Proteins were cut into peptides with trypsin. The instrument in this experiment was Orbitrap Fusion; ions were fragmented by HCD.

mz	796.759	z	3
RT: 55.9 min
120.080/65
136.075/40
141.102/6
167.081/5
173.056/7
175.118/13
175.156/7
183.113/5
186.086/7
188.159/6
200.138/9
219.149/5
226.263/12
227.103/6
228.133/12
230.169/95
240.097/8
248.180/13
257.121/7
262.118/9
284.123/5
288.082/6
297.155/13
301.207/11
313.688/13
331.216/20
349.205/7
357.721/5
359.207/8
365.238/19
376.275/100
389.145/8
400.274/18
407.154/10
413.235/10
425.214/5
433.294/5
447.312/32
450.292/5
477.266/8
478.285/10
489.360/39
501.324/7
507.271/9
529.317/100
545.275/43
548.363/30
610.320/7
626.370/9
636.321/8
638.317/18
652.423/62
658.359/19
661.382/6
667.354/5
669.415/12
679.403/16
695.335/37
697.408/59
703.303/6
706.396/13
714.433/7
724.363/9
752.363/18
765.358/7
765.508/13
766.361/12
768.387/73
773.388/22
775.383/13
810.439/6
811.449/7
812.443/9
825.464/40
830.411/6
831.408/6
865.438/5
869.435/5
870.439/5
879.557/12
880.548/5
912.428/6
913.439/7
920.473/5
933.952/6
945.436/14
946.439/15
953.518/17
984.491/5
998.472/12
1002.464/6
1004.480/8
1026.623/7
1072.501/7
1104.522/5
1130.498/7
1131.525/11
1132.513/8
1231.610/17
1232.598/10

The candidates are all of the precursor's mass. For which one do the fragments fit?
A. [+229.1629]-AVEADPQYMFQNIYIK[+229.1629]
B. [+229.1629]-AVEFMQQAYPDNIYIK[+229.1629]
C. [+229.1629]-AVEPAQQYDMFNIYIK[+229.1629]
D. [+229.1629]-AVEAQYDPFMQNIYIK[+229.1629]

It is C, [+229.1629]-AVEPAQQYDMFNIYIK[+229.1629]. Count the b and y ions that match: 9 for A, 8 for B, 14 for C and 8 for D.

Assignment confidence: near certain
Assignments: 120.080 -> immonium F, 136.075 -> immonium Y, 200.138 -> internal NI-CO, 227.103 -> internal EP, 228.133 -> internal NI, 230.169 -> tag ion, 257.121 -> internal QQ, 262.118 -> internal FN, 297.155 -> internal PAQ, 301.207 -> b1, 376.275 -> y1, 400.274 -> b2, 407.154 -> internal QYD, 425.214 -> internal PAQQ, 489.360 -> y2, 501.324 -> a3, 529.317 -> b3, 626.370 -> b4, 652.423 -> y3, 669.415 -> a5, 679.403 -> b5-H2O, 697.408 -> b5, 703.303 -> internal PAQQYD, 765.508 -> y4, 825.464 -> b6, 879.557 -> y5, 953.518 -> b7, 1026.623 -> y6, 1231.610 -> b9